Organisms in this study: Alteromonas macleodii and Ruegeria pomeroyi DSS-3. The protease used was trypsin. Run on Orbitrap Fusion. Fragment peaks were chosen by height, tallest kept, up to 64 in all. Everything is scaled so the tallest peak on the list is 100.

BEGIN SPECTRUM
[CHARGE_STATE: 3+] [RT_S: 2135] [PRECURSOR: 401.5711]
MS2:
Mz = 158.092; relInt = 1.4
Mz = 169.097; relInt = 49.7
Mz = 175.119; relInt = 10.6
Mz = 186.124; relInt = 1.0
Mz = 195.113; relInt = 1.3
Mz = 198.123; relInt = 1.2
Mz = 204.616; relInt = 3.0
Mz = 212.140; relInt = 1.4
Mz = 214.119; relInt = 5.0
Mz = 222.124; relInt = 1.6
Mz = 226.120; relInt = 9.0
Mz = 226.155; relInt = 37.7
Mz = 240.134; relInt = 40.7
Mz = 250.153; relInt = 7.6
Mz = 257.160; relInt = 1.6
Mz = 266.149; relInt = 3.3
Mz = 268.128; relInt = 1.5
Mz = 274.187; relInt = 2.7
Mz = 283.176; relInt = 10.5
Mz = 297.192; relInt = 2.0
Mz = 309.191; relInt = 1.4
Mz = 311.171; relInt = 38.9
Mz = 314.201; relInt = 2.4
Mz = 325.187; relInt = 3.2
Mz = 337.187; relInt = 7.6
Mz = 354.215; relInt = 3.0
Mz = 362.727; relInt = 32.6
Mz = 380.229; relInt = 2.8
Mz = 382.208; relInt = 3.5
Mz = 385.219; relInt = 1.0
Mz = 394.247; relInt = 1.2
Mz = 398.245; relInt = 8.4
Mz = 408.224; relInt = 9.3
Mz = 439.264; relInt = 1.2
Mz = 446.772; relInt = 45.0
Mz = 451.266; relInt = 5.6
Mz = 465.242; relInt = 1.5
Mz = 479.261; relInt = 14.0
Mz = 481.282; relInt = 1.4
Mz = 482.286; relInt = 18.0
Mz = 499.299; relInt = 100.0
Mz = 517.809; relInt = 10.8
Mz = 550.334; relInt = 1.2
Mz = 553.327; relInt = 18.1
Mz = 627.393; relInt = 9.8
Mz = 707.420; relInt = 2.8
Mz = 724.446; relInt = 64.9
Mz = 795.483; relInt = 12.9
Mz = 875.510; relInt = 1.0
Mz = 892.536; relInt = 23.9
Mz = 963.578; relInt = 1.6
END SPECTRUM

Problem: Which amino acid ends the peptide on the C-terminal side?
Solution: Arginine (R)

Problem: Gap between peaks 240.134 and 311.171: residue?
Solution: Gap 71.037: alanine (A), residue mass 71.037.

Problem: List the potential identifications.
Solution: PAAAPAPKPQVR (0.99)

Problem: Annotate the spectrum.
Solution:
158.09: y1-NH3
169.10: b2
175.12: y1
198.12: int PQ-CO
212.14: a3
214.12: int AAA
222.12: b3-H2O
226.12: int PQ
226.16: int PK
240.13: b3
250.15: y4^2
257.16: y2-NH3
266.15: int PAP
274.19: y2
283.18: a4
297.19: int APK
311.17: b4
314.20: y5^2
325.19: int PQV
337.19: int APAP
354.22: y6-NH3^2
362.73: y6^2
380.23: a5
385.22: y3-NH3
394.25: int PAPK
398.25: y7^2
408.22: b5
446.77: y8^2
451.27: a6
479.26: b6
482.29: y9^2
499.30: y4
517.81: y10^2
550.33: int PKPQV
553.33: y11^2
627.39: y5
707.42: y6-NH3
724.45: y6
795.48: y7
875.51: y8-NH3
892.54: y8
963.58: y9

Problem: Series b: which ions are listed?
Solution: b2, b3, b4, b5 and b6.

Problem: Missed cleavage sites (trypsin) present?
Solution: Zero.